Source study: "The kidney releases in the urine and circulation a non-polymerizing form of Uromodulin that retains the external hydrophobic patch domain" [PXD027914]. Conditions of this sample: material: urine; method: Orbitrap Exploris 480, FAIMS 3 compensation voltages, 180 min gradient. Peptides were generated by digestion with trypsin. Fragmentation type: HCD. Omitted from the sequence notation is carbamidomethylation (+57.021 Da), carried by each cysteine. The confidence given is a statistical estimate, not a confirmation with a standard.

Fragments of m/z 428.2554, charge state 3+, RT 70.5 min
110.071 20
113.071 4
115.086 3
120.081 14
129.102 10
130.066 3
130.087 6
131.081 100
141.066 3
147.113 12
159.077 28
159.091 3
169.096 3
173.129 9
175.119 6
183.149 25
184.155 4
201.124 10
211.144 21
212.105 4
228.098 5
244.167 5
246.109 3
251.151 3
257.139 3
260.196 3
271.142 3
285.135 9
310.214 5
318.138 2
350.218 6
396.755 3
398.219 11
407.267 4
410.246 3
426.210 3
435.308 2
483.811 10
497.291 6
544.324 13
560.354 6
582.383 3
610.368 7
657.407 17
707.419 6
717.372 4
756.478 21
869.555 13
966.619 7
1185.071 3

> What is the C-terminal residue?
Lysine (K).

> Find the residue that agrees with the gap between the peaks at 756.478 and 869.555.
The observed gap, 113.077, agrees with the residue mass of leucine or isoleucine (L/I), 113.084.

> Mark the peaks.
147.113 = y1, 260.196 = y2, 407.267 = y3, 544.324 = y4, 657.407 = y5, 756.478 = y6, 869.555 = y7, 966.619 = y8, 483.811 = y8^2, 159.077 = b2, 246.109 = b3, 129.102 = y1-H2O, 130.087 = y1-NH3, 141.066 = b2-H2O, 228.098 = b3-H2O, 131.081 = a2, 169.096 = internal AP, 183.149 = internal PL-CO, 211.144 = internal PL, 251.151 = internal IH, 257.139 = internal HF-CO, 285.135 = internal HF, 310.214 = internal PLV, 350.218 = internal VIH, 398.219 = internal IHF, 497.291 = internal VIHF, 560.354 = internal PLVIH, 110.071 = immonium H, 120.081 = immonium F

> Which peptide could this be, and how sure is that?
SASAPLVIHFLK - secure, 99%

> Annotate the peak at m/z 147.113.
Peak at m/z 147.113, assigned y1: the last residue (K), charge 1+.

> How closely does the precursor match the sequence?
The mass error is -0.1 ppm, as the calculated m/z is 428.2554.

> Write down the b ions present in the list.
b2 and b3.